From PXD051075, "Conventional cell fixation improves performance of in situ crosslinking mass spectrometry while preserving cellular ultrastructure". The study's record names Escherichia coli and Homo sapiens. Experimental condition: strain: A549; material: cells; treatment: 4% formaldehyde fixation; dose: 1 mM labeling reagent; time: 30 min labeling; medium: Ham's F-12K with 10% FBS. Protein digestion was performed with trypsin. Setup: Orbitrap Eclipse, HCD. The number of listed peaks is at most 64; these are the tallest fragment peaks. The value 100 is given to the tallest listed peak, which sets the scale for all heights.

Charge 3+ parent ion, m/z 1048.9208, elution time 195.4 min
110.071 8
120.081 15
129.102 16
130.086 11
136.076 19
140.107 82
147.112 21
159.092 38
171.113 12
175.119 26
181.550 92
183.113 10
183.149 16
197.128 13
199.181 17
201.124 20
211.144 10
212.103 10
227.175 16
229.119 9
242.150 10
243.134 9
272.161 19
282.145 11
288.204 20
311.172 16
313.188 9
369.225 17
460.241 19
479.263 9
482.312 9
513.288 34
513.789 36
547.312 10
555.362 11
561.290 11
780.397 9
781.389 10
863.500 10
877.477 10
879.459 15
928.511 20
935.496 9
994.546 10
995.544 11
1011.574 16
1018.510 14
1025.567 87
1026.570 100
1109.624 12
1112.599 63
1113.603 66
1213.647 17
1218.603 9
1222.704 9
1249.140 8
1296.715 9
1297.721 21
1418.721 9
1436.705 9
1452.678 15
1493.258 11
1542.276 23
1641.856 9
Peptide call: LLLNNGAK[Propionyl]MPILGLGTWK[Propionyl]SPPGQVTEAVK
Reliability: 35%
Marked peaks: 147.112 y1; 547.312 y5; 928.511 y9; 1025.567 y10; 513.288 y10^2+; 1112.599 y11; 1296.715 y12; 877.477 y16^2+; 227.175 b2; 1011.574 b9; 129.102 y1-H2O; 130.086 y1-NH3; 863.500 b8-NH3; 994.546 b9-NH3; 199.181 a2; 272.161 int LGT; 282.145 int SPP; 313.188 int GAK[Propionyl]; 479.263 int PPGQV; 159.092 W immonium; 513.789 y10^2+ iso1; 995.544 b9-NH3 iso1; 1026.570 y10 iso1; 1113.603 y11 iso1